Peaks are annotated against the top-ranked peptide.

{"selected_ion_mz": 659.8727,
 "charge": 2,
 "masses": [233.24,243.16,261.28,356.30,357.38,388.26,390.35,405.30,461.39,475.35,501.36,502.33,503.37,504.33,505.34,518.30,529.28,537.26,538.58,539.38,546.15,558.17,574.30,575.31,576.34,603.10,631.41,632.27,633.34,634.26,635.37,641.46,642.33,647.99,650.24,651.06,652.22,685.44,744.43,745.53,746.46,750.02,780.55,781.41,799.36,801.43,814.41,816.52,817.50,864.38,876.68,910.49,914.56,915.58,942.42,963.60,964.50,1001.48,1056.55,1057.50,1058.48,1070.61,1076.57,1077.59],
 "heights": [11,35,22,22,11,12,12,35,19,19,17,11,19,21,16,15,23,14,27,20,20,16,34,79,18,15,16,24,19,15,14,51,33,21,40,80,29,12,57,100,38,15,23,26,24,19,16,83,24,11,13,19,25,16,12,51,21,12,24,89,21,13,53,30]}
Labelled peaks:
745.53: y8
816.52: y9
651.06: p-H2O²⁺
575.31: y6
744.43: b7
1076.57: y11
963.60: y10
746.46: y8 13C
405.30: y4
243.16: b2
574.30: b5
1077.59: y11 13C
914.56: b9
817.50: y9 13C
261.28: y2
356.30: b3
964.50: y10 13C
503.37: b4
475.35: a4
801.43: b8
576.34: y6 13C
631.41: b6
915.58: b9 13C
518.30: y5
Assignment: IELFAGLGISGNK
Confidence: 0.99
Modified residues: none | Calculated mass: 1317.7293 Da | Error: +1.2 ppm | Share of listed intensity explained: 52%

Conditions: Species in the dataset: Bathymodiolus thermophilus and Bathymodiolus azoricus. The sample: material: gill tissue. Proteolysis: trypsin. Fragments were measured at unit resolution, so match them within 0.5 m/z.